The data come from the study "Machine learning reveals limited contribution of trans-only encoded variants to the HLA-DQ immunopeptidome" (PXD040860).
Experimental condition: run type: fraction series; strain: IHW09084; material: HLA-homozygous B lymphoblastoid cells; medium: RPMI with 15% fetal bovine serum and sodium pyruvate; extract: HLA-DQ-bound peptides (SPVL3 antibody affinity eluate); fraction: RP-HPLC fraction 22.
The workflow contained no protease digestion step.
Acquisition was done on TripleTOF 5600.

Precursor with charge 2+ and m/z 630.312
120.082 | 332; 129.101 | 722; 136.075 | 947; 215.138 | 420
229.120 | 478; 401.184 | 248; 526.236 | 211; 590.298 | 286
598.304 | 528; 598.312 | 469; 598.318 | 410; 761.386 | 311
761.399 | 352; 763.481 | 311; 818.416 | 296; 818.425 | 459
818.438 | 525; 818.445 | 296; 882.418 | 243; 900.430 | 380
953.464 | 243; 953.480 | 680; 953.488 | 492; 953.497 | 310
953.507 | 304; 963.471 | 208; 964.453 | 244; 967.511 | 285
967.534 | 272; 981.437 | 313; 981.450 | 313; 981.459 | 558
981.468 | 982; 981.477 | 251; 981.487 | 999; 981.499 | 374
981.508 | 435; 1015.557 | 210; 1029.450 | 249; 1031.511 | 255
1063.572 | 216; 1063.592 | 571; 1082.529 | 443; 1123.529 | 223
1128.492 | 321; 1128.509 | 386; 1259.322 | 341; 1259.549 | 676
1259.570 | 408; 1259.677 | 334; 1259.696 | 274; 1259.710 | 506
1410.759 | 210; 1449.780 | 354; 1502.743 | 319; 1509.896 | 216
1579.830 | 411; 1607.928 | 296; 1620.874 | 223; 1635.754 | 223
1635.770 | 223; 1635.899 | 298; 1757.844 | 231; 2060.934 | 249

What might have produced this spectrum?
VEFRQTGYM(+15.99)L (99%)

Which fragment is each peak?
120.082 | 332 imm(F); 129.101 | 722 none; 136.075 | 947 imm(Y); 215.138 | 420 y2-CH4SO
229.120 | 478 b2; 401.184 | 248 none; 526.236 | 211 none; 590.298 | 286 none
598.304 | 528 none; 598.312 | 469 precursor-CH4SO^2; 598.318 | 410 none; 761.386 | 311 none
761.399 | 352 b6; 763.481 | 311 none; 818.416 | 296 b7; 818.425 | 459 none
818.438 | 525 none; 818.445 | 296 none; 882.418 | 243 none; 900.430 | 380 none
953.464 | 243 none; 953.480 | 680 none; 953.488 | 492 a8; 953.497 | 310 none
953.507 | 304 none; 963.471 | 208 b8-H2O; 964.453 | 244 b8-NH3; 967.511 | 285 none
967.534 | 272 none; 981.437 | 313 none; 981.450 | 313 none; 981.459 | 558 none
981.468 | 982 none; 981.477 | 251 b8; 981.487 | 999 none; 981.499 | 374 none
981.508 | 435 none; 1015.557 | 210 none; 1029.450 | 249 none; 1031.511 | 255 y8
1063.572 | 216 none; 1063.592 | 571 none; 1082.529 | 443 none; 1123.529 | 223 none
1128.492 | 321 none; 1128.509 | 386 b9; 1259.322 | 341 none; 1259.549 | 676 none
1259.570 | 408 none; 1259.677 | 334 none; 1259.696 | 274 none; 1259.710 | 506 none
1410.759 | 210 none; 1449.780 | 354 none; 1502.743 | 319 none; 1509.896 | 216 none
1579.830 | 411 none; 1607.928 | 296 none; 1620.874 | 223 none; 1635.754 | 223 none
1635.770 | 223 none; 1635.899 | 298 none; 1757.844 | 231 none; 2060.934 | 249 none

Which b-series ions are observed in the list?
b2, b6, b7, b8 and b9.

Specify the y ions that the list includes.
y8.

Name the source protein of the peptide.
BOS complex subunit NOMO1 (NOMO1, Q15155), residues 583 to 592; number of other genes with the same peptide: 2.

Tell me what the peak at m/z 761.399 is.
Ion b6 is the peak at m/z 761.399: the first 6 residues (VEFRQT), charge 1+.